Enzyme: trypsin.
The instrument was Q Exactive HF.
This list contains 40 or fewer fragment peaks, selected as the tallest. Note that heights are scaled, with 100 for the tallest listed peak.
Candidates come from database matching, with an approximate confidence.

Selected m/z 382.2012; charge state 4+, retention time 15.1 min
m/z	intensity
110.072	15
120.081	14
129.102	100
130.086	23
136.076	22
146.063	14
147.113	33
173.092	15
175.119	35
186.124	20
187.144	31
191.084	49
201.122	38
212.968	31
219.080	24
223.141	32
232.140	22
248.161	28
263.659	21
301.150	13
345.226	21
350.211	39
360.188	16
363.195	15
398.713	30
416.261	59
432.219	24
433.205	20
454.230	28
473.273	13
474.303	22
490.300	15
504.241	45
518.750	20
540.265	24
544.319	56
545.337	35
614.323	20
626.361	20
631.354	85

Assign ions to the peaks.
y(1)-H2O 129.102, y(1)-NH3 130.086, Y immonium 136.076, y(1) 147.113, y(2) 248.161, b(4) 360.188, y(6)^2+ 363.195, y(7)^2+ 398.713, y(8)-H2O^2+ 454.230, b(5) 473.273, y(9)-NH3^2+ 518.750, y(4) 540.265

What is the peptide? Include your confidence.
SKGSLQEAGKYETK (prob. 99%)

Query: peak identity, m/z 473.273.
The ion at m/z 473.273 is b(5), corresponding to the first 5 residues (SKGSL), charge 1+.

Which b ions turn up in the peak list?
b4 and b5.